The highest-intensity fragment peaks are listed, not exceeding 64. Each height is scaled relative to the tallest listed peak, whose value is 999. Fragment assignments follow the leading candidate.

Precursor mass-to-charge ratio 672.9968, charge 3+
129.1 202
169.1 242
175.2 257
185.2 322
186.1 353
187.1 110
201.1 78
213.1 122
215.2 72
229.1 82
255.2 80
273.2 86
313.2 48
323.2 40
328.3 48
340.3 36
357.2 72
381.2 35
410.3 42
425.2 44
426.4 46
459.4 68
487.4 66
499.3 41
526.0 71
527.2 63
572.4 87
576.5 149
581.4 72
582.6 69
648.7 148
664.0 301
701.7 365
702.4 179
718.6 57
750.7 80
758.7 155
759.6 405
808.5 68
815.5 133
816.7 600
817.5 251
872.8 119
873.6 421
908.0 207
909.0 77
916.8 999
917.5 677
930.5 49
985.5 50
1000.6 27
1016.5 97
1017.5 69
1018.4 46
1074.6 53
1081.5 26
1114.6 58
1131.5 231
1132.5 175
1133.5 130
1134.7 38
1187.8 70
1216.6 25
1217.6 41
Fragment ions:
175.2,y1
701.7,y7
916.8,y18(2+)
186.1,b2
273.2,b3
169.1,b2-NH3
255.2,b3-H2O or y2-NH3
758.7,y8 or y15-H2O(2+)
Best candidate: QGSNPHESDPLPGSAALSPR (55%)
Precursor neutral mass: 2015.969 Da

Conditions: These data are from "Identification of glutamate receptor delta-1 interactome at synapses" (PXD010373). The biological material was derived from Mus musculus. Sample conditions: strain: Swiss; material: brain synaptic membrane fraction; time: postnatal day 15; extract: immunoprecipitation, on-bead tryptic digest. The peptides come from proteins digested with trypsin. MS/MS on Orbitrap Fusion Lumos, fragmentation by HCD. Fragment tolerance: 0.5 m/z.